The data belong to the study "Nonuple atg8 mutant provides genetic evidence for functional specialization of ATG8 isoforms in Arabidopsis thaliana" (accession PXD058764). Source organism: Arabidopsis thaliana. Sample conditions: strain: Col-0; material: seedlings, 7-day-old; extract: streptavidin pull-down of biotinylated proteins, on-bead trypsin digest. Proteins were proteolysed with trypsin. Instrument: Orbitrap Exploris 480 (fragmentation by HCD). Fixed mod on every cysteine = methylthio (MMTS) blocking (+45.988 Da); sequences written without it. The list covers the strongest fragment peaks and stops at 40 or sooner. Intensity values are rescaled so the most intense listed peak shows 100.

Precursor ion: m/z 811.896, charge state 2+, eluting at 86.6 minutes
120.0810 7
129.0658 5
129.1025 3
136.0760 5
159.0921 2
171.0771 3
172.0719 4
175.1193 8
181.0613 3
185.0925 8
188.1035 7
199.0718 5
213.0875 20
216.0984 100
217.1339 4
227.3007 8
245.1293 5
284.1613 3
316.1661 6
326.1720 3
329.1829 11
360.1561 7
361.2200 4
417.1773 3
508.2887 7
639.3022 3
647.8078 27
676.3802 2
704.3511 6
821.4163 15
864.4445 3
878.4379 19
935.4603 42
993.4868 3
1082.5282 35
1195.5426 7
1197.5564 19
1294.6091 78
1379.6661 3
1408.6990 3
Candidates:
#1 TNLPDFGGPSEFSVR [99%]
Intensity explained: 85% | Bonds covered: 10 of 14 | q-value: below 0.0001 | From protein: Sorting nexin 2A (SNX2A, Q8L5Z7) | Residues whose order the peaks leave open: T1-N2, P9-E11, S13-V14
Ion assignments:
| m/z | ion |
|---|---|
| 120.08 | immonium F |
| 175.12 | y1 |
| 185.09 | internal PS |
| 188.10 | a2 |
| 199.07 | b2-NH3 |
| 213.09 | internal PD |
| 216.10 | b2 |
| 326.17 | internal LPD |
| 329.18 | b3 |
| 360.16 | internal PDF |
| 361.22 | y3 |
| 417.18 | internal PDFG |
| 508.29 | y4 |
| 647.81 | y12++ |
| 704.35 | y13++ |
| 821.42 | y7 |
| 878.44 | y8 |
| 935.46 | y9 |
| 1082.53 | y10 |
| 1197.56 | y11 |
| 1294.61 | y12 |